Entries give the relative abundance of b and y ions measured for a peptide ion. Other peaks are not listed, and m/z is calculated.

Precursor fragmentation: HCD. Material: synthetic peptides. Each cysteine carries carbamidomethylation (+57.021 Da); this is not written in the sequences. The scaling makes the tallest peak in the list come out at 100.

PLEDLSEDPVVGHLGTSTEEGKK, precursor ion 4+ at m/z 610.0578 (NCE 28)
	147.113[5%] y1
	211.144[8%] b2
	332.229[3%] y3
	340.187[10%] b3
	346.185[2%] y6++
	389.701[2%] y7++
	448.237[3%] y13+++
	455.214[19%] b4
	461.272[3%] y4
	468.735[1%] y9++
	481.260[2%] y14+++
	513.611[100%] y15+++
	525.277[3%] y10++
	551.953[14%] y16+++
	568.298[28%] b5
	590.314[4%] y5
	593.807[8%] y11++
	622.318[24%] y12++
	623.978[1%] y18+++
	655.330[17%] b6
	671.852[62%] y13++
	691.362[3%] y6
	721.386[28%] y14++
	751.380[3%] b14++
	769.912[92%] y15++
	778.394[3%] y7
	784.372[9%] b7
	827.426[24%] y16++
	879.442[2%] y8
	891.947[7%] y17++
	899.399[37%] b8
	935.463[5%] y18++
	936.463[11%] y9
	1049.519[4%] y20++
	1049.547[4%] y10
	1095.520[2%] b10
	1243.628[2%] y12

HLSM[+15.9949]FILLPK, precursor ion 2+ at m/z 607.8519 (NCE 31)
	147.113[19%] y1
	244.166[100%] y2
	251.150[46%] b2
	338.182[3%] b3
	357.250[12%] y3
	373.189[5%] b6++
	632.286[10%] b5
	745.370[20%] b6
	858.454[26%] b7
	964.554[19%] y8
	971.538[39%] b8
	1077.638[10%] y9

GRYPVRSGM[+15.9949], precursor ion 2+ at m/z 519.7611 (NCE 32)
	166.053[25%] y1
	214.130[33%] b2
	223.075[10%] y2
	310.107[6%] y3
	331.668[7%] y6++
	365.211[26%] b6++
	377.193[16%] b3
	408.727[6%] b7++
	413.200[8%] y7++
	437.238[18%] b8++
	474.246[100%] b4
	565.276[6%] y5
	573.314[26%] b5
	662.329[53%] y6
	825.392[27%] y7
	873.469[8%] b8